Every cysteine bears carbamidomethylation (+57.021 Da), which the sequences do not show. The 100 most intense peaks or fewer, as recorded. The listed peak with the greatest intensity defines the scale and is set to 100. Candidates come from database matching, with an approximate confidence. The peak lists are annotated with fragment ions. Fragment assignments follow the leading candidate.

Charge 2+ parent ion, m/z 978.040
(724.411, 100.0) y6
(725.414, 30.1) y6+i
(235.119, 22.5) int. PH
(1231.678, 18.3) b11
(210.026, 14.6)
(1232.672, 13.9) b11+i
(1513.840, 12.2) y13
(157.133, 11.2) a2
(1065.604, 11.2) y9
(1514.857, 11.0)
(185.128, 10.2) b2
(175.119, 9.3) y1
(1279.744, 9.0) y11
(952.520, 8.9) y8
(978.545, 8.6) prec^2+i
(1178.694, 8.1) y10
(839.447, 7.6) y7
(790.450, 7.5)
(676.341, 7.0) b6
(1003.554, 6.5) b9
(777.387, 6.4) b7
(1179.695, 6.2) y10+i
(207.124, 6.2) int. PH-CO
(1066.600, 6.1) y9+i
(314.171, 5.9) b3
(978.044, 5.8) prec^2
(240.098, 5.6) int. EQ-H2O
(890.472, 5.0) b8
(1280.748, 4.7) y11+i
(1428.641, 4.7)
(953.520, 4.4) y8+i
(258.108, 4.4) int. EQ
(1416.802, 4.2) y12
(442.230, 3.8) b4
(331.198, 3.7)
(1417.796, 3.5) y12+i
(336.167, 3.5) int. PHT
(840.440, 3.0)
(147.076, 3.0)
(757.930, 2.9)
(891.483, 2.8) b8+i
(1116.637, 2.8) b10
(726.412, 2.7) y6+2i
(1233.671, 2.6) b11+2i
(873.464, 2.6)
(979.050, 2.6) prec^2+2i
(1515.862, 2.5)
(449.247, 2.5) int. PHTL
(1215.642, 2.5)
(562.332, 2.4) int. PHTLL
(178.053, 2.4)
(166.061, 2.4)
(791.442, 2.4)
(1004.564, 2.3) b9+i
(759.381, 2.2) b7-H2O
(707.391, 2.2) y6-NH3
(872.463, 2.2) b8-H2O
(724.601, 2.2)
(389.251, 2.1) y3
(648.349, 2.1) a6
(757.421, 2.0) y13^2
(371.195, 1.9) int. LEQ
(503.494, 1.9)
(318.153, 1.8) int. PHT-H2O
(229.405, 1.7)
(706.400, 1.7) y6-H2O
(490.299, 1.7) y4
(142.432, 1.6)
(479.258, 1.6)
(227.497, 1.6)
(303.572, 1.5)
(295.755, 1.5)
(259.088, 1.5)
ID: ALEQPHTLLLDPHTTLR
Probability: 0.99
Modified residues: none; Theoretical neutral mass: 1954.0636 Da; Matched intensity: 84%; Cleavages seen: 13 of 16; Protein's organism: Leishmania tarentolae; Observed mass: 1954.065 Da; Order not fixed by the main ion series: A1-L2, P12-H13, T15-L16

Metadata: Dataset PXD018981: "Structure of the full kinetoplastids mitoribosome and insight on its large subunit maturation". Species listed for the study: Leishmania tarentolae and Trypanosoma cruzi cruzi. The proteins underwent trypsin digestion. Measured on Q Exactive (HCD).